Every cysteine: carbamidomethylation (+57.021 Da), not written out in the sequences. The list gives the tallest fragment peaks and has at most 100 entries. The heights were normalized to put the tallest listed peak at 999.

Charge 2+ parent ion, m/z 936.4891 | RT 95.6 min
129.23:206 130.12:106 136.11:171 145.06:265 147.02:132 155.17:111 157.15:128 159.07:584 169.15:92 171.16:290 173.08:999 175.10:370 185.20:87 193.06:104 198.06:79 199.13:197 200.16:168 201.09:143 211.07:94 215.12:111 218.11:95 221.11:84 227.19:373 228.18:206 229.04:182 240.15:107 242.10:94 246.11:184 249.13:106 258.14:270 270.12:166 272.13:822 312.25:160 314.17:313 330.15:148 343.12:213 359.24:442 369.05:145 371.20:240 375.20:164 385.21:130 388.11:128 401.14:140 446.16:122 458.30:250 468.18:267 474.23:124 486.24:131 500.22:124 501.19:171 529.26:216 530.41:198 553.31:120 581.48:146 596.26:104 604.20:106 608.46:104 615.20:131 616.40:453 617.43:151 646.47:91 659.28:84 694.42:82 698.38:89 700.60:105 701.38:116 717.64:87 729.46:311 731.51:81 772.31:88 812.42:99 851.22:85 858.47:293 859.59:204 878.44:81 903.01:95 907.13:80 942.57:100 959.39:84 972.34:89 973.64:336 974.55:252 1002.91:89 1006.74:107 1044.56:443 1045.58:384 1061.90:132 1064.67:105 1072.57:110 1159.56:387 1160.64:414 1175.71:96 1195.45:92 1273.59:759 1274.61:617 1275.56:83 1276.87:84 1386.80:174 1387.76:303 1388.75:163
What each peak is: 175.10 y(1) +R, 246.11 y(2) +A, 359.24 y(3) +I, 458.30 y(4) +V, 529.26 y(5) +A, 616.40 y(6) +S, 729.46 y(7) +L, 858.47 y(8) +E, 973.64 y(9) +D, 1044.56 y(10) +A, 1159.56 y(11) +D, 1273.59 y(12) +N, 1386.80 y(13) +L, 173.08 b(2) +TA, 272.13 b(3) +V, 371.20 b(4) +V, 486.24 b(5) +D, 157.15 y(1)-H2O, 155.17 b(2)-H2O, 468.18 b(5)-H2O, 145.06 a(2), 617.43 y(6)+i, 859.59 y(8)+i, 974.55 y(9)+i, 1274.61 y(12)+i
Peptide call: TAVVDLNDADELSAVIAR, probability 0.99
Formula: C79H134N22O30; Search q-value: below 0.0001; Protein's organism: Mycolicibacterium smegmatis; Neutral mass: 1870.964 Da; Order not fixed by the main ion series: T1-A2

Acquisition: The analysed material came from Mycolicibacterium smegmatis. Experimental condition: material: whole cells; medium: Middlebrook 7H9; time: mid-exponential phase (OD600 0.8); genotype: nagA deletion mutant. The protein sample was treated with trypsin for digestion. Mass spectrometer: Orbitrap Fusion. Fragments were measured at unit resolution, so match them within 0.5 m/z.